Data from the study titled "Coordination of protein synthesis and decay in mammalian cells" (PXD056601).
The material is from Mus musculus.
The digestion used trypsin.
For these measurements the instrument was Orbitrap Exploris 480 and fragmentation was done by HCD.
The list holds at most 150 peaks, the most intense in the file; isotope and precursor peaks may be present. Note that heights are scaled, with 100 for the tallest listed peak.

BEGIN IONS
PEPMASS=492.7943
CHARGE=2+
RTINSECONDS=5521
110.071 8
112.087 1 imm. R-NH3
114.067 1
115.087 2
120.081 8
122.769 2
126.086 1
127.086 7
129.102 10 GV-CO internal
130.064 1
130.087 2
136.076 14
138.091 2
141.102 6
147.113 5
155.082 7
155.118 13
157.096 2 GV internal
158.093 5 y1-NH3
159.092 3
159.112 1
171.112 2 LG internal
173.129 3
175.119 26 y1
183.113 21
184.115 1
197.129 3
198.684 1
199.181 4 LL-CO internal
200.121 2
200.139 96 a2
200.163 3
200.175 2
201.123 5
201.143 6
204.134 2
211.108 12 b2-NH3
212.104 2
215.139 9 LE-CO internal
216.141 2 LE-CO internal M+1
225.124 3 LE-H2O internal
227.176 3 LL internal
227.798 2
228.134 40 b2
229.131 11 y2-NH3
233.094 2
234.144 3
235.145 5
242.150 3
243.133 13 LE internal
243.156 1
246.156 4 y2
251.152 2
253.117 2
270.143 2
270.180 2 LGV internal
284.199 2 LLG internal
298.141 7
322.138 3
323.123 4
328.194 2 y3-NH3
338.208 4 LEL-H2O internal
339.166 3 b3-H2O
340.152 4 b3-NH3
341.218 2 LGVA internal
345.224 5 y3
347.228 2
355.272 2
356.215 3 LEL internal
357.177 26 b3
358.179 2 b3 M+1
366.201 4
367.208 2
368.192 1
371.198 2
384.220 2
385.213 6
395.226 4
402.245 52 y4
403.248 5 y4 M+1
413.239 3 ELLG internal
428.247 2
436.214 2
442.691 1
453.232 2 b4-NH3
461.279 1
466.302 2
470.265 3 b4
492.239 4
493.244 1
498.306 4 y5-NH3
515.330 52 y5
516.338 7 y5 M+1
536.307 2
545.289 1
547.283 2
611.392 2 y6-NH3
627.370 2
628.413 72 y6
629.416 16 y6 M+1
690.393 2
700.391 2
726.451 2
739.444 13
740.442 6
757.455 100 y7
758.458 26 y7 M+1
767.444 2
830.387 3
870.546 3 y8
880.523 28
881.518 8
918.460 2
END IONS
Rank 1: NLELLGVAR
ID confidence: very strong
PTMs: none | Elemental formula: C43H77N13O13 | Calculated mass: 983.5764 Da | Error: -2.4 ppm | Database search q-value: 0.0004 | Species: Mus musculus | Neutral mass: 983.574 Da